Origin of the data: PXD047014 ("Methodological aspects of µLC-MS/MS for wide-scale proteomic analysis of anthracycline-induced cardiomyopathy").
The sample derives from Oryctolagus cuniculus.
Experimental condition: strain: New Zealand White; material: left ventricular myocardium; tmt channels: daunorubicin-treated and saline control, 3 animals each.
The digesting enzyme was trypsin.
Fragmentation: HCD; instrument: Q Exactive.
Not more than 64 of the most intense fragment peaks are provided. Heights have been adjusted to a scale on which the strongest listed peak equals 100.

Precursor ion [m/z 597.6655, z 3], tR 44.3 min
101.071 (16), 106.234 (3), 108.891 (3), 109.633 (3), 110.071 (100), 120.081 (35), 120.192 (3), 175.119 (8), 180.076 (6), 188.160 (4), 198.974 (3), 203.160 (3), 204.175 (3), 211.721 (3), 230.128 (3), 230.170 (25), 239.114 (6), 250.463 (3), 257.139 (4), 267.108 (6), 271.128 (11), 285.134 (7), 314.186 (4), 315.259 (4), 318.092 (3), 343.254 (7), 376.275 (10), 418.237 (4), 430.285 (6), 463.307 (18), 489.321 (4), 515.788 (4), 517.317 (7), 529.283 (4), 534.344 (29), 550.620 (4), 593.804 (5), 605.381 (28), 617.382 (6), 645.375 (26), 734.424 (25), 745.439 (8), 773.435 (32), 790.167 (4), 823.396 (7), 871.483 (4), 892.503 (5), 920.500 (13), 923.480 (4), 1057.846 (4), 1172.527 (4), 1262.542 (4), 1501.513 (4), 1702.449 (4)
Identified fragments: 376.28 (y1 +K(+229.16)); 463.31 (y2 +S); 534.34 (y3 +A); 605.38 (y4 +A); 734.42 (y5 +E); 871.48 (y6 +H); 343.25 (b1 +(+229.16)-L); 430.29 (b2 +S); 517.32 (b3 +S); 645.38 (b4 +Q); 773.44 (b5 +Q); 920.50 (b6 +F); 529.28 (b7++ +H); 593.80 (b8++ +E); 315.26 (a1); 489.32 (a3); 617.38 (a4); 745.44 (a5); 892.50 (a6); 239.11 (int(HE-CO)); 257.14 (int(FH-CO)); 267.11 (int(HE)); 285.13 (int(FH)); 101.07 (immonium Q); 110.07 (immonium H); 120.08 (immonium F); 230.17 (cleaved tag)
Proposed sequence: (+229.16)-LSSQQFHEAASK(+229.16)
Estimated probability: 0.99
Alternative assignments: nothing close
Formula: C73[13C]8H129N19[15N]2O24 | Calculated mass: 1789.9728 Da | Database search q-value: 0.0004 | Protein's organism: Oryctolagus cuniculus | Measured neutral mass: 1789.975 Da